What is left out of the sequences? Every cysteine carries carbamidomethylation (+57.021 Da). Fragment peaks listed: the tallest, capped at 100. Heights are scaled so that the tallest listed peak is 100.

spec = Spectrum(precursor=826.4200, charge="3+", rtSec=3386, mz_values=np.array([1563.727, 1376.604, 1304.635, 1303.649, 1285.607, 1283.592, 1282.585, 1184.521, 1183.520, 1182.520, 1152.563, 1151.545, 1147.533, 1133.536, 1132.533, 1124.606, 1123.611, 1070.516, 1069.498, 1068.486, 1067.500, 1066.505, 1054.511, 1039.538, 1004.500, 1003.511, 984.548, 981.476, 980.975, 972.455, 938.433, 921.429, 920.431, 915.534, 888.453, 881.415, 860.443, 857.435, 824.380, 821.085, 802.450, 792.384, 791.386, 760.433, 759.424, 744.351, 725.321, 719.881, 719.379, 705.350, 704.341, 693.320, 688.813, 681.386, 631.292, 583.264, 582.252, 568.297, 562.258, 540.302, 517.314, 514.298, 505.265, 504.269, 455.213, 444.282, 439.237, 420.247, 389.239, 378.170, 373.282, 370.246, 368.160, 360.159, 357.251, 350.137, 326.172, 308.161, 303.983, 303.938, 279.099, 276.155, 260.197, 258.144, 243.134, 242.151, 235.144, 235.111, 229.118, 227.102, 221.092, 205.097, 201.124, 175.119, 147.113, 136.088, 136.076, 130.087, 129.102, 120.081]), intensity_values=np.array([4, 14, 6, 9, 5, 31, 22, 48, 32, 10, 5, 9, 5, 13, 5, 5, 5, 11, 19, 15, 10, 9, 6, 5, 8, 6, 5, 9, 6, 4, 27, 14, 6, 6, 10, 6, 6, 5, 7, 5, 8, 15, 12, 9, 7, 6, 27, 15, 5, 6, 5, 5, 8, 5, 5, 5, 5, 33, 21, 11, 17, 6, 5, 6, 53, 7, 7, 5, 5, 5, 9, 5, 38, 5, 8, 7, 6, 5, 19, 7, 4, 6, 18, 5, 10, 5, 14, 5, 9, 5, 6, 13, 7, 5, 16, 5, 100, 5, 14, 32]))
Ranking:
1. KGIAFPTSISVN[Deamidated]NCVCHFSPLK 80%
2. KGIAFPTSISVNN[Deamidated]CVCHFSPLK 20%
The doubt is over which residue is modified.
Protein: Proliferation-associated protein 2G4 (PA2G4, Q9UQ80) | Protein positions: 72-93 | Species: Homo sapiens | Measured neutral mass: 2476.238 Da
Assigned peaks for the leading candidate:
147.113: y1
260.197: y2
357.251: y3
444.282: y4
888.453: y7
1147.533: y9
631.292: y10^2+
1376.604: y11
688.813: y11^2+
980.975: y17^2+
1054.511: y18^2+
370.246: b4
517.314: b5
802.450: b8
915.534: b9
129.102: y1-H2O
130.087: y1-NH3
972.455: y17-NH3^2+
984.548: b10-H2O
120.081: immonium F
981.476: y17^2+ M+1

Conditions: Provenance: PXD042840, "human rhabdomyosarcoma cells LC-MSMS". The analysed material came from Homo sapiens. The sample: run type: blank. Proteins were cut into peptides with trypsin. Which instrument and fragmentation? Q Exactive HF and HCD.